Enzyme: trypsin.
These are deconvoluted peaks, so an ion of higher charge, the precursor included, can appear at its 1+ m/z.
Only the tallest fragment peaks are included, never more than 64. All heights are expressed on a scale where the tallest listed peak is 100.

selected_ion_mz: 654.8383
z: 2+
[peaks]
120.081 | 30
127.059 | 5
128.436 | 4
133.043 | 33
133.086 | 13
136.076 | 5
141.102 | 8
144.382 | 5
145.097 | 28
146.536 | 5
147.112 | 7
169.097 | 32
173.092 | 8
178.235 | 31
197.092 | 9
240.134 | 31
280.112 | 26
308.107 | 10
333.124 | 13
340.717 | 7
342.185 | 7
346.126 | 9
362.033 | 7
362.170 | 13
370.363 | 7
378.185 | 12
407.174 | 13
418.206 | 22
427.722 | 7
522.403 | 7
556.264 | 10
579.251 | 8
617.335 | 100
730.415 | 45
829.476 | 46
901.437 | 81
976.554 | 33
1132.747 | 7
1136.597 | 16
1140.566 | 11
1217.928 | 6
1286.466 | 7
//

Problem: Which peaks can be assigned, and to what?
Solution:
147.112  y(1)
617.335  y(5)
730.415  y(6)
829.476  y(7)
976.554  y(8)
1136.597  y(9)
173.092  b(2)
333.124  b(3)
579.251  b(5)
145.097  a(2)
280.112  internal C(+57.02)F-CO
308.107  internal C(+57.02)F
342.185  internal LPM
407.174  internal C(+57.02)FV
120.081  Imm-F
133.043  Imm-C(cam)

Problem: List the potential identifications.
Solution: TAC(+57.02)FVLPMLEK (99%)